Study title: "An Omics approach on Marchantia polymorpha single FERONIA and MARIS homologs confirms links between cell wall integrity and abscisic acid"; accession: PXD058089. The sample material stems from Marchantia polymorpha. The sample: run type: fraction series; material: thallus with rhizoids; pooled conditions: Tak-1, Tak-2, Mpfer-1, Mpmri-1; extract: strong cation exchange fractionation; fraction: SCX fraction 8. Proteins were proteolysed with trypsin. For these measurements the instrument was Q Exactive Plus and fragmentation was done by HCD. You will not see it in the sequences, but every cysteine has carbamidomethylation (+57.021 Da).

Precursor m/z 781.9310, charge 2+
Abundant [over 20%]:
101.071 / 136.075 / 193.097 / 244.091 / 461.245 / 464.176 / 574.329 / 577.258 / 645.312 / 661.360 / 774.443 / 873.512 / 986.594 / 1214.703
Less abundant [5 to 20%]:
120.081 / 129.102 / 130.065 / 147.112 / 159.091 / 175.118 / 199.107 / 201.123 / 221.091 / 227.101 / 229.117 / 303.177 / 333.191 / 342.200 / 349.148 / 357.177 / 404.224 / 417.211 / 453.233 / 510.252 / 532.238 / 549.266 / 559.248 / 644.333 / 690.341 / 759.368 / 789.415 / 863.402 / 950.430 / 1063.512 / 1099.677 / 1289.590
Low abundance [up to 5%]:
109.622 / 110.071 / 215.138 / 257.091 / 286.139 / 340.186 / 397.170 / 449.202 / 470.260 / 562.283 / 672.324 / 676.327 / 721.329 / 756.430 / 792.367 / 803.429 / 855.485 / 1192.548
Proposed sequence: GYQDLLVLSLGTGAR (confidence 99%)
Chemical formula: C69H115N19O22
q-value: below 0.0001
Precursor neutral mass: 1561.847 Da
Peak annotations:
101.07,imm Q
136.08,imm Y
175.12,y1
193.10,a2
201.12,int. LS
221.09,b2
229.12,int. DL
244.09,int. QD
303.18,y3
342.20,int. DLL
349.15,b3
357.18,int. QDL
404.22,y4
461.25,y5
464.18,b4
470.26,int. QDLL
549.27,a5
559.25,b5-H2O
574.33,y6
577.26,b5
644.33,y7-NH3
661.36,y7
690.34,b6
756.43,y8-H2O
774.44,y8
789.42,b7
873.51,y9
986.59,y10
1099.68,y11
1214.70,y12